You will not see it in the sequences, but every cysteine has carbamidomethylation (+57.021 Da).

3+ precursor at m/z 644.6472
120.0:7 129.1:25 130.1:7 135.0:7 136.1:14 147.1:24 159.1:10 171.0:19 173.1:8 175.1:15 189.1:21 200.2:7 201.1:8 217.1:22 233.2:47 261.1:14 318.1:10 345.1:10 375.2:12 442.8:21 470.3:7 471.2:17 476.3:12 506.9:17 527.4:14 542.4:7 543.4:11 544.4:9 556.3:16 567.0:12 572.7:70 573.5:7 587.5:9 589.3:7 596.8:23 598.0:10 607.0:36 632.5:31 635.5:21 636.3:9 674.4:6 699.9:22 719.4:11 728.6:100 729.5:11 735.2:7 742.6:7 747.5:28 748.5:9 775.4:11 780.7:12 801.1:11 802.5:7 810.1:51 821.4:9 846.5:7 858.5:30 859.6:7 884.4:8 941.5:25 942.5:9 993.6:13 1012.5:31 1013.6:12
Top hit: TDPYGWTVAGHDGTVTVR - confident
Chemical formula: C85H126N24O28 | Precursor mass error: +1.3 ppm | Backbone bonds with an ion: 13 of 17 | Protein: PDZ domain-containing protein (N4G62_18260, A0ABU5LW54) | Order not shown by the fragments: T1-D2, G13-V15, T16-V17
Assigned peaks: 136.1 = imm. Y | 159.1 = imm. W | 175.1 = y1 | 189.1 = a2 | 217.1 = b2 | 375.2 = y3 | 442.8 = y8^2 | 471.2 = y9^2 | 506.9 = y10^2 | 556.3 = y11^2 | 572.7 = y16^3 | 607.0 = y12^2 | 632.5 = y6 | 699.9 = y13^2 | 719.4 = y14-H2O^2 | 728.6 = y14^2 | 747.5 = y7 | 748.5 = y7 M+1 | 801.1 = y15-H2O^2 | 810.1 = y15^2 | 821.4 = b7 | 858.5 = y16^2 | 884.4 = y8 | 941.5 = y9 | 942.5 = y9 M+1 | 1012.5 = y10 | 1013.6 = y10 M+1

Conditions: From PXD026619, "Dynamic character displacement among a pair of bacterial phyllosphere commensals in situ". The study covers Rhizobium sp. Leaf68 and Sphingomonas sp. Leaf257. The peptides come from proteins digested with trypsin. The mass spectrometer used was Orbitrap Fusion, with HCD as the fragmentation method. MS2 resolution: low (0.5 m/z tolerance).